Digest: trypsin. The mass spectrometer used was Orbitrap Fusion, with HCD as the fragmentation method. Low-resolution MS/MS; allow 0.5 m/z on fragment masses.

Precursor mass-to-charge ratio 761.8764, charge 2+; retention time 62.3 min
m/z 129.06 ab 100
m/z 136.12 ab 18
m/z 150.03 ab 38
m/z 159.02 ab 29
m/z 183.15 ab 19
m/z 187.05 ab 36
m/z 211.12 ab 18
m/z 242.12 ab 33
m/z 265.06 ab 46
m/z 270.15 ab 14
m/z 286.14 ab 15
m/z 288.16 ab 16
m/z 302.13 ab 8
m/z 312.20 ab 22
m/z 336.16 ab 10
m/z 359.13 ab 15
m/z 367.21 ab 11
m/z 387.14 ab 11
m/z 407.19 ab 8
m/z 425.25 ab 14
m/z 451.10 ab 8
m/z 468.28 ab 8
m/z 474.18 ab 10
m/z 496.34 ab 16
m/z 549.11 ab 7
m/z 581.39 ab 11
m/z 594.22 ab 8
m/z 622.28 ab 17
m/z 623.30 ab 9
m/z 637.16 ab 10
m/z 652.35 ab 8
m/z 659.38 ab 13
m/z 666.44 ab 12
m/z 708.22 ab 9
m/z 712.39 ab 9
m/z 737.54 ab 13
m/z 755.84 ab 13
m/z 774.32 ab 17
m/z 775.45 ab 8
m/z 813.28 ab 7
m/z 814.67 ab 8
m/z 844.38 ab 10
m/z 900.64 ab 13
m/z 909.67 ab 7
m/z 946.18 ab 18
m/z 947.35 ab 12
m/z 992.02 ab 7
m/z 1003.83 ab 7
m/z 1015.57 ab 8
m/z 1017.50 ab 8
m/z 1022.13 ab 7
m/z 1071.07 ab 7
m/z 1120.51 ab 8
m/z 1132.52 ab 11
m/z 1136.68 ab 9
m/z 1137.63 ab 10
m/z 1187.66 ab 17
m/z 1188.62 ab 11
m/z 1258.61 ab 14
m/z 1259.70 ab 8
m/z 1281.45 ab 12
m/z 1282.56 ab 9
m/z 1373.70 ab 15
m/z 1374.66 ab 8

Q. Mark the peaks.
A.
imm. Y 136.12
y1 150.03
b2 242.12
y2 265.06
y3 336.16
y4 451.10
b11++ 594.22
b6 666.44
b7 737.54
b8 900.64
b9 1015.57
b11 1187.66
b11 iso1 1188.62
b12 1258.61
b12 iso1 1259.70
y12 1281.45
y12 iso1 1282.56
b13 1373.70
b13 iso1 1374.66

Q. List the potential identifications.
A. LKPLTLAYDGDADM [0.99]

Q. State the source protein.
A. Thrombospondin type-1 domain-containing protein 7A (Thsd7a, Q69ZU6), residues 1632 to 1645.

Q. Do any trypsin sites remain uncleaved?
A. It has none.